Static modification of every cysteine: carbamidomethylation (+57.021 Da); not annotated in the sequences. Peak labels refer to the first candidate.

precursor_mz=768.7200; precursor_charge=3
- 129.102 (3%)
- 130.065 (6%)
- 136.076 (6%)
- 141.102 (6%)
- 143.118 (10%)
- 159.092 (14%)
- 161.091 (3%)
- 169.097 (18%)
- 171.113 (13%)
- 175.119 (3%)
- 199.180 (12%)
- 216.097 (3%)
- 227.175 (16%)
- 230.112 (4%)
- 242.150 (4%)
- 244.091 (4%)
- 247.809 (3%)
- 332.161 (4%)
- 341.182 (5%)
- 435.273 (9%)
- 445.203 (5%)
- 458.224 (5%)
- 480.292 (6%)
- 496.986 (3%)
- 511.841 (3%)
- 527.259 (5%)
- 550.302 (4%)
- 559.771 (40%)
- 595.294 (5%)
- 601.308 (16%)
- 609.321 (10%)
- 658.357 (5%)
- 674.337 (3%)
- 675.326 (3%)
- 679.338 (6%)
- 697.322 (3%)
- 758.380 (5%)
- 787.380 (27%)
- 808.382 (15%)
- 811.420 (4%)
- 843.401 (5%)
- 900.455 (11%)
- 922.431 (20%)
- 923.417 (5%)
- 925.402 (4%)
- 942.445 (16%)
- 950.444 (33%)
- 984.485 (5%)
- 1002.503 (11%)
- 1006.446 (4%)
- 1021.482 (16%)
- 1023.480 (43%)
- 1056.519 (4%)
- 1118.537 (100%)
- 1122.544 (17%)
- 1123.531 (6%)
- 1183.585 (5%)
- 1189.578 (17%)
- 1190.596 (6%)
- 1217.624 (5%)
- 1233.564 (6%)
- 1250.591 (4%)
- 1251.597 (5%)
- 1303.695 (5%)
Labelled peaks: 445.203 y4, 601.308 y5 +R, 787.380 y6 +W, 950.444 y7 +Y, 1021.482 y8 +A, 1118.537 y9 +P, 559.771 y9²⁺, 1189.578 y10 +A, 595.294 y10²⁺, 171.113 b2 +AV, 658.357 b6, 1002.503 b9 +TDQ, 216.097 y2-H2O, 341.182 b4-H2O, 527.259 b5-H2O, 984.485 b9-H2O, 143.118 a2, 141.102 int AP-CO, 169.097 int AP, 242.150 int QI, 244.091 int DQ, 332.161 int PAY, 458.224 int LTDQ, 674.337 int PAYWR, 136.076 immonium Y, 159.092 immonium W
Peptide candidates:
1. AVTSWLTDQIAPAYWRPNSQ [99%]
Modified residues: none
Precursor error: +2.0 ppm
Source protein: Zinc finger FYVE domain-containing protein 1 (ZFYVE1, Q9HBF4)
Species: Homo sapiens
Order taken from the database: A1-V2, T3-L6, T7-Q9, P17-Q20

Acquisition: The sample analysed here came from Homo sapiens. Fragmentation method: HCD.